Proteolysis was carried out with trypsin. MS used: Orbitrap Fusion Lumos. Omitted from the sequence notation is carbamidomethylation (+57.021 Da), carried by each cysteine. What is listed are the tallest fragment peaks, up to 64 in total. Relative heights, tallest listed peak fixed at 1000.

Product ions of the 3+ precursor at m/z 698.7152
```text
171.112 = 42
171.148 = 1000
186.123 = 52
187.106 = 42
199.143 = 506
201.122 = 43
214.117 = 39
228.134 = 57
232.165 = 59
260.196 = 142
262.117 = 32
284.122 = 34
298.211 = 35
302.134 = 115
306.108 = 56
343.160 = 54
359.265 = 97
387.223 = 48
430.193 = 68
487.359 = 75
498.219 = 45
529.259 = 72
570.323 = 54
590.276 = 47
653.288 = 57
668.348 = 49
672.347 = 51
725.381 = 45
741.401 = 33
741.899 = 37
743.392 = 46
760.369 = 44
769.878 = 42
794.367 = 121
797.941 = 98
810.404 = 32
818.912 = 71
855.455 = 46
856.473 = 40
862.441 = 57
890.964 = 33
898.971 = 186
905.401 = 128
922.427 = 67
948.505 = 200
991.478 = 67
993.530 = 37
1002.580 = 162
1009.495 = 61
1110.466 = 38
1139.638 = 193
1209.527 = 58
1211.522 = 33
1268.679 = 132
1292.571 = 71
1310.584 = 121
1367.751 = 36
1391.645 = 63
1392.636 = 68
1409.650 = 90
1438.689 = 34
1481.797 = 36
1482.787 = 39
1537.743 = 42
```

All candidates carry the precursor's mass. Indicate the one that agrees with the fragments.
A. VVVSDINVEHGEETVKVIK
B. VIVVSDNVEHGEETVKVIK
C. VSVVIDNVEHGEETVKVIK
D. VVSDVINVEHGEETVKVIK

Final answer: A, VVVSDINVEHGEETVKVIK. For the b and y ions, the match counts are 16 for A, 10 for B, 12 for C and 13 for D.

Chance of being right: 99%
Ion assignments: 171.148: a2, 199.143: b2, 948.505: y17^2, 1139.638: y10, 898.971: y16^2, 1002.580: y9, 260.196: y2, 1268.679: y11, 302.134: VSD internal, 797.941: y14^2, 359.265: y3, 487.359: y4, 430.193: SDIN internal, 228.134: IN internal, 343.160: DIN internal, 570.323: y10^2, 186.123: NV-28 internal, 855.455: y15^2, 201.122: TV internal, 187.106: VS internal, 214.117: NV internal, 741.899: y13^2 isotope, 1481.797: y13, 1367.751: y12, 298.211: b3, 284.122: VSD-18 internal, 741.401: y13^2